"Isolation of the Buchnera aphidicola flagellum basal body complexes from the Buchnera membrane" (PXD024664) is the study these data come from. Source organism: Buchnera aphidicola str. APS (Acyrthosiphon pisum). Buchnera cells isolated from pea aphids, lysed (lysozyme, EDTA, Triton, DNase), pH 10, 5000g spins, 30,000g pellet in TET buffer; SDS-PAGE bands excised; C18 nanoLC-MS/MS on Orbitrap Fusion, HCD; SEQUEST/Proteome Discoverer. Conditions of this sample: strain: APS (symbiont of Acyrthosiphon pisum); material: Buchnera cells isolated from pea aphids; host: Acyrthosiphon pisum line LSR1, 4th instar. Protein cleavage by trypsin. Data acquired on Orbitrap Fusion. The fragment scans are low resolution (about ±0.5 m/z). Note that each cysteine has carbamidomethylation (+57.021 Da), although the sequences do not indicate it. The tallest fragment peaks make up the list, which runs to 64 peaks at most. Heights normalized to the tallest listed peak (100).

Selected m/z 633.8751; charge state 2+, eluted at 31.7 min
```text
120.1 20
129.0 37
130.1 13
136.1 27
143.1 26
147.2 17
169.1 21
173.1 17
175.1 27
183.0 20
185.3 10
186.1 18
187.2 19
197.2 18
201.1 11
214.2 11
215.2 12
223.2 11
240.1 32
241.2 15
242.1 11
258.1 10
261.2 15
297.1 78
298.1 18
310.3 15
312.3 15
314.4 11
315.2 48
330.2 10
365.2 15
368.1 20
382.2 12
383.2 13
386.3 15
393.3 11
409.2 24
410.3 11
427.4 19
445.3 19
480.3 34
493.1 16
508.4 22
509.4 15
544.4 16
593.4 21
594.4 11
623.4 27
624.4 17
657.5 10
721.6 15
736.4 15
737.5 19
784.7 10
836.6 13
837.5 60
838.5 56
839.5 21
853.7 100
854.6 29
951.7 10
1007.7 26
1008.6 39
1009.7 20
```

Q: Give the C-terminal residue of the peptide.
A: Lysine (K)

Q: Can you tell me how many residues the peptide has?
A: 12 residues long.

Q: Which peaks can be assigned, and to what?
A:
y1 +K	147.2
y2 +N	261.2
y4 +AI	445.3
y5 +V	544.4
y6 +I	657.5
y8 +PV	853.7
b2 +EA	201.1
b3 +N	315.2
y1-18	129.0
y8-17	836.6
b2-18	183.0
b3-18	297.1
b5-18	493.1
a2	173.1
y8^2+ or y4-18	427.4
y8 iso1	854.6

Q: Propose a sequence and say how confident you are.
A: EANVPVIVAINK (99%)

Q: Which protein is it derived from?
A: Translation initiation factor IF-2 (infB, P57458), residues 463 to 474.

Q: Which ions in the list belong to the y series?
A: y1, y2, y4, y5, y6 and y8.